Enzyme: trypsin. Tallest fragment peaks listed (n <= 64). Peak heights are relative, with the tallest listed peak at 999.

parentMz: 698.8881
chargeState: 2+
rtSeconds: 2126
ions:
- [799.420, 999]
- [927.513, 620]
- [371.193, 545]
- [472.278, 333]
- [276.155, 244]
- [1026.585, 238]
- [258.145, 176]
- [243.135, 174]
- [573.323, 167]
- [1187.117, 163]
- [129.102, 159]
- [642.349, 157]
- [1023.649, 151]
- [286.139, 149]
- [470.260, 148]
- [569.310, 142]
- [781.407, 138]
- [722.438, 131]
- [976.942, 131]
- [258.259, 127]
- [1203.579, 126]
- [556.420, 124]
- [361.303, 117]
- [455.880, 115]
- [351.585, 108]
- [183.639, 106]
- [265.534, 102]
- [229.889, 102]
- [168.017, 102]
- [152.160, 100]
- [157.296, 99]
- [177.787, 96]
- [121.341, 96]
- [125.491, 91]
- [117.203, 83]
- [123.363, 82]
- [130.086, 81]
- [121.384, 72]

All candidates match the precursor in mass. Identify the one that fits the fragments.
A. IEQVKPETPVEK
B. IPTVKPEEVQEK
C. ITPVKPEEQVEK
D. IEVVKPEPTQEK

Which one? A, IEQVKPETPVEK.

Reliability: 0.99
Ions assigned: 129.102 is y1-H2O, 130.086 is y1-NH3, 243.135 is b2, 258.145 is y2-H2O, 276.155 is y2, 371.193 is b3, 470.260 is b4, 472.278 is y4, 569.310 is y10-NH3(2+), 573.323 is y5, 642.349 is y11(2+), 781.407 is y7-H2O, 799.420 is y7, 927.513 is y8, 1026.585 is y9